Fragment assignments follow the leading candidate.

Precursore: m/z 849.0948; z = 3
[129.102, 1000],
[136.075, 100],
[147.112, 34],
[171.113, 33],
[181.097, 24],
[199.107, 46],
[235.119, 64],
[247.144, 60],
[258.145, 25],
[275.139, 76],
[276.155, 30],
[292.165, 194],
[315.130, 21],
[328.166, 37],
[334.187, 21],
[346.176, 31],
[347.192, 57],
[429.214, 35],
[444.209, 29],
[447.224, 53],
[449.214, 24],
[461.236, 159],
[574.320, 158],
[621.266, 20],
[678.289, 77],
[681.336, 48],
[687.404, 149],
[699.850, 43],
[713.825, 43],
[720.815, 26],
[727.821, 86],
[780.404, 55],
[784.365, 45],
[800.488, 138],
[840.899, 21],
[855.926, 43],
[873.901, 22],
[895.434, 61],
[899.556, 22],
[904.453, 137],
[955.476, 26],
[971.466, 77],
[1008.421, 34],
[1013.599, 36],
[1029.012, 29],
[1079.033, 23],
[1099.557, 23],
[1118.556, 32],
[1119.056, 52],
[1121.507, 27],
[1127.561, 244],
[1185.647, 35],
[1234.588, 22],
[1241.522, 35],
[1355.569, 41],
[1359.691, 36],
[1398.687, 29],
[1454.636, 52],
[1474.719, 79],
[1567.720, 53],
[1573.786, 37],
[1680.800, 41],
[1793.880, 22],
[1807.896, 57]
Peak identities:
m/z 147.112: y1 +K
m/z 276.155: y2 +E
m/z 347.192: y3 +A
m/z 461.236: y4 +N
m/z 574.320: y5 +I
m/z 687.404: y6 +I
m/z 800.488: y7 +I
m/z 899.556: y8 +V
m/z 1013.599: y9 +N
m/z 1185.647: y11 +GD
m/z 1359.691: y12 +C(pam)
m/z 1474.719: y13 +D
m/z 1573.786: y14 +V
m/z 855.926: y15^2 +H
m/z 1807.896: y16 +P
m/z 904.453: y16^2
m/z 1079.033: y19^2 +TFT
m/z 1127.561: y20^2 +P
m/z 292.165: b2 +YK
m/z 129.102: y1-H2O
m/z 258.145: y2-H2O
m/z 444.209: y4-NH3
m/z 1118.556: y20-H2O^2
m/z 1119.056: y20-NH3^2
m/z 275.139: b2-NH3
m/z 171.113: internal PT-CO
m/z 181.097: internal PT-H2O
m/z 199.107: internal PT
m/z 235.119: internal PH
m/z 315.130: internal NAE
m/z 328.166: internal PTF-H2O
m/z 334.187: internal PHV
m/z 346.176: internal PTF
m/z 447.224: internal PTFT
m/z 449.214: internal PHVD
m/z 681.336: internal PTFTPH
m/z 136.075: Y immonium
Match: YKPTFTPHVDC(pam)GDNVIIINAEK [90%]
Monoisotopic mass: 2544.2683 Da; Error: -2.2 ppm; Bond coverage: 17 of 21; From protein: Large ribosomal subunit protein uL13 (rplM, A0A0H5AZI5); Protein positions: 45-66; Protein's organism: Prevotella intermedia; Observed mass: 2544.263 Da; Stretches of unproven order: Y1-K2, T4-T6, G12-D13

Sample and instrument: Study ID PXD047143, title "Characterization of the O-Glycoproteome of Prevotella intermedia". Origin (species): Prevotella intermedia ATCC 25611 = DSM 20706. Experimental condition: strain: ATCC 25611. Protease for the digest: trypsin. MS instrument: Orbitrap Fusion Lumos.